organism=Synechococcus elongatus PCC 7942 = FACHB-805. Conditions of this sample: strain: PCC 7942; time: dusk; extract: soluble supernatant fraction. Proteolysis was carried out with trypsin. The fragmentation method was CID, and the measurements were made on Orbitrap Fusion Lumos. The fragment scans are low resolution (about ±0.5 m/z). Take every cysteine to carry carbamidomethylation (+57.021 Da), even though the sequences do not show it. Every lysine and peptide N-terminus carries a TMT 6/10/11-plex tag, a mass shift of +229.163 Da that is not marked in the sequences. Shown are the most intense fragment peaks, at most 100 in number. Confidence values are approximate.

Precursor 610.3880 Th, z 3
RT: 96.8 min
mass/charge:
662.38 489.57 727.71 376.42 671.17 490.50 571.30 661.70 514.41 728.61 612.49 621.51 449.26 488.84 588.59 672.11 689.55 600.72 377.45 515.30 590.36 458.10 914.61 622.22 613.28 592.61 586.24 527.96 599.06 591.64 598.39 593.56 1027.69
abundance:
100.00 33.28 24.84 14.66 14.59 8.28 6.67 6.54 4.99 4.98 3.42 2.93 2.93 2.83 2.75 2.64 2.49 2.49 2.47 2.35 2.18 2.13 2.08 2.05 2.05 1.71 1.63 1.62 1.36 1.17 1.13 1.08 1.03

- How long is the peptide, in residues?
  A total of 13 residues.

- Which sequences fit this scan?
  GLDLNTAILTVLK (confident)

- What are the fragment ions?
  y1 (376.42); y1 isotope (377.45); b7^2 (458.10); y2 (489.57); y2 isotope (490.50); b8^2 (514.41); y3 (588.59); b10-18^2 (612.49); b10^2 (621.51); b11-18^2 (662.38); b11^2 (671.17); y4 (689.55); b12^2 (727.71); b7 (914.61); b8 (1027.69)